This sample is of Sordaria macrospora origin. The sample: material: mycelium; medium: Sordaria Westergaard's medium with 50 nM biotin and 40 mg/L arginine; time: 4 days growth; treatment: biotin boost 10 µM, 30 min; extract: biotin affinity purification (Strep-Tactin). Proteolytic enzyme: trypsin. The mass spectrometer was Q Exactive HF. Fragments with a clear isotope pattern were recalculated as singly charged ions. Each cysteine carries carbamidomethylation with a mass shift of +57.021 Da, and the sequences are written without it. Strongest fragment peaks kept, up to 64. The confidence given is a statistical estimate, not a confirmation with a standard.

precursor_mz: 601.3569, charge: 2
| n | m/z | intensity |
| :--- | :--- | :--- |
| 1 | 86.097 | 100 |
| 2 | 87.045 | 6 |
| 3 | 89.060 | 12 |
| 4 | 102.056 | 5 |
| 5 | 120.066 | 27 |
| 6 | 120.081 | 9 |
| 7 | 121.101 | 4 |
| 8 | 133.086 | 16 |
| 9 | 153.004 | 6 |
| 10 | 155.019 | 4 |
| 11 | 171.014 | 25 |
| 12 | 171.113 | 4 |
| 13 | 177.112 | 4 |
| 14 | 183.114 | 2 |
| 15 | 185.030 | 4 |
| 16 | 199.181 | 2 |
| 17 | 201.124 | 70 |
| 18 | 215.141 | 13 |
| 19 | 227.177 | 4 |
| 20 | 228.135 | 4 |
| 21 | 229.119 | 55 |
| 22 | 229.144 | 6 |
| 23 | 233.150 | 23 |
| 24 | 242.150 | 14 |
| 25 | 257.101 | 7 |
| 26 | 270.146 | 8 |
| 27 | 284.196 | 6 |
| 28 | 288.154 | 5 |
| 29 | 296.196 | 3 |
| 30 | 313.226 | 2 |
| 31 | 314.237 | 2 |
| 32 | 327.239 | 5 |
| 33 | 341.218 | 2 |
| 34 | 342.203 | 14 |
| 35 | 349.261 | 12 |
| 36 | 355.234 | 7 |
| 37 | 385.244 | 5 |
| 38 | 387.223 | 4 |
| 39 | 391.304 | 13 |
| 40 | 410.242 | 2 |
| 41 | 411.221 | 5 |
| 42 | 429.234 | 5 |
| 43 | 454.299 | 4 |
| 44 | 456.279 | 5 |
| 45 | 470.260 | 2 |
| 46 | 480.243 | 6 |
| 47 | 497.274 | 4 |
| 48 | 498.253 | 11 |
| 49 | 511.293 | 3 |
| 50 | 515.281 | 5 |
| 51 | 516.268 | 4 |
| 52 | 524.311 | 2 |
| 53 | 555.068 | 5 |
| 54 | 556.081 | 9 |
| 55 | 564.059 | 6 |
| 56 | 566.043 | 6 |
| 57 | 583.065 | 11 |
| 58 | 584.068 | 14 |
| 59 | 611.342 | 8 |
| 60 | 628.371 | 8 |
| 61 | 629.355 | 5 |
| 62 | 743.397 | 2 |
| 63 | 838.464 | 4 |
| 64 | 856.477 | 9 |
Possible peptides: {"DLISSLVAGLLT": "99%"}
Monoisotopic mass: 1200.6966 Da | Source protein: ATP citrate synthase (acl1, A0A8S8ZNB4) | Protein positions: 479-490 | Observed mass: 1200.699 Da | Peptide ends: one end was not made by the enzyme
Ion assignments: y1 = 120.07, y2 = 233.15, b2 = 229.12, b3 = 342.20, b4 = 429.23, b5 = 516.27, b6 = 629.36, b9 = 856.48, y1-H2O = 102.06, y2-H2O = 215.14, y4-H2O = 385.24, y5-H2O = 456.28, b4-H2O = 411.22, b5-H2O = 498.25, b6-H2O = 611.34, b9-H2O = 838.46, a2 = 201.12, int(VA) = 171.11, int(LI-CO) = 199.18, int(LI) = 227.18, int(VAG) = 228.14, int(AGL) = 242.15, int(ISS-H2O) = 270.15, int(LVA) = 284.20, int(ISS) = 288.15, int(LVAG) = 341.22, int(AGLL) = 355.23, int(SSLV) = 387.22, immonium L/I = 86.10